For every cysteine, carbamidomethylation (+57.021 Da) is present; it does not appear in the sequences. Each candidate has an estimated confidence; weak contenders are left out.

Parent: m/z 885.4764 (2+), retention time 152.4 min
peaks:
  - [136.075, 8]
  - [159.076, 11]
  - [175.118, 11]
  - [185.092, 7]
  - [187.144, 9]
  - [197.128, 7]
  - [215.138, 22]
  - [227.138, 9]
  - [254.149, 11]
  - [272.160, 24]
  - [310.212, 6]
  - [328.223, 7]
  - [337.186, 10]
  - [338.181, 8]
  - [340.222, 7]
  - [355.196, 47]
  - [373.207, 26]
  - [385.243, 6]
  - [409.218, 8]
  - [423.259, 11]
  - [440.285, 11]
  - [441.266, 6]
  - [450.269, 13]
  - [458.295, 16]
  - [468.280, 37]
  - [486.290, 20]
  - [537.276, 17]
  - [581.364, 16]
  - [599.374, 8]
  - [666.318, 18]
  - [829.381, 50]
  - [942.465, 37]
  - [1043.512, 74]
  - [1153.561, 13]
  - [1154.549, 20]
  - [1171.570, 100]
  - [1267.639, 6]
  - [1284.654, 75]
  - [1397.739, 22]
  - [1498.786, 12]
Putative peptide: TGLTLLQTIYEQAYR - 99%
Mods: none
Formula: C80H128N20O25
Matched intensity: 91%
Bonds covered: 13 of 14
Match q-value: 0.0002
Residues the ladder does not order: T1-G2
Identified fragments: Y immonium at 136.075, b2+ at 159.076, y1+ at 175.118, internal LT-CO at 187.144, internal LT-H2O at 197.128, internal LT at 215.138, b3-H2O+ at 254.149, b3+ at 272.160, internal LTL-H2O at 310.212, internal LTL at 328.223, y2+ at 338.181, b4-H2O+ at 355.196, b4+ at 373.207, internal GLTL at 385.243, y3+ at 409.218, a5+ at 458.295, b5-H2O+ at 468.280, b5+ at 486.290, y4+ at 537.276, b6-H2O+ at 581.364, b6+ at 599.374, y5+ at 666.318, y6+ at 829.381, y7+ at 942.465, y8+ at 1043.512, y9-H2O+ at 1153.561, y9-NH3+ at 1154.549, y9+ at 1171.570, y10-NH3+ at 1267.639, y10+ at 1284.654, y11+ at 1397.739, y12+ at 1498.786

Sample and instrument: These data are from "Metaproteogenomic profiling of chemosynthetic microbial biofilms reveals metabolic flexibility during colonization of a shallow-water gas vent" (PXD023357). Experimental condition: organism: microbial mat metagenome (Epsilon- and Gammaproteobacteria); material: filamentous microbial biofilm; setting: shallow-water marine gas vent, about 3 m depth; extract: total protein, Laemmli buffer and urea, in-gel trypsin digest; method: label-free nanoLC-MS/MS, C18, Q Exactive HF, data-dependent acquisition. The enzyme used for digestion was trypsin.